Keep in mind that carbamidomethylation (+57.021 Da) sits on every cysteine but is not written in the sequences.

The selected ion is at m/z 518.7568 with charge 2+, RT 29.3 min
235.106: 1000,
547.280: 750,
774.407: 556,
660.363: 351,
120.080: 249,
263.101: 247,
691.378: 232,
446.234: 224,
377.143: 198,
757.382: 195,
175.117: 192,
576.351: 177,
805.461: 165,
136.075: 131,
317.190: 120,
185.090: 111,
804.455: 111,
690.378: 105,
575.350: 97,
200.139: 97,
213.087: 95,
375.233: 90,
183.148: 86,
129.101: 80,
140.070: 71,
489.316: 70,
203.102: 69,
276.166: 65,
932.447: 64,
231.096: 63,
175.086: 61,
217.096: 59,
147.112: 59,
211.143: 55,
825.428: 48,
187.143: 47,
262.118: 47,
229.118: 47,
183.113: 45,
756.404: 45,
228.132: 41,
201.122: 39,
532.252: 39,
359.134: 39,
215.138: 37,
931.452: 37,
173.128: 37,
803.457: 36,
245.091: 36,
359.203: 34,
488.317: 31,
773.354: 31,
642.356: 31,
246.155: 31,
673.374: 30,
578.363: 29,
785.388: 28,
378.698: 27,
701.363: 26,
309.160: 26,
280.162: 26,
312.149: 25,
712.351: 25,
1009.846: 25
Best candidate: DFNLTEAAR (confidence 0.99)
Modifications: none; Chemical formula: C44H69N13O16; Bond coverage: 7 of 8; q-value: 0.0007
Explained peaks: [(175.117, "y1"), (246.155, "y2"), (317.190, "y3"), (446.234, "y4"), (547.280, "y5"), (660.363, "y6"), (774.407, "y7"), (263.101, "b2"), (377.143, "b3"), (642.356, "y6-H2O"), (756.404, "y7-H2O"), (757.382, "y7-NH3"), (378.698, "y7-H2O 2+"), (245.091, "b2-H2O"), (359.134, "b3-H2O"), (235.106, "a2"), (187.143, "internal LT-CO"), (200.139, "internal NL-CO"), (203.102, "internal TE-CO"), (213.087, "internal TE-H2O"), (215.138, "internal LT"), (228.132, "internal NL"), (231.096, "internal TE"), (262.118, "internal FN"), (120.080, "immonium F")]

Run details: Proteolysis: trypsin. Instrument used: Orbitrap Exploris 480. Fragmentation used: HCD.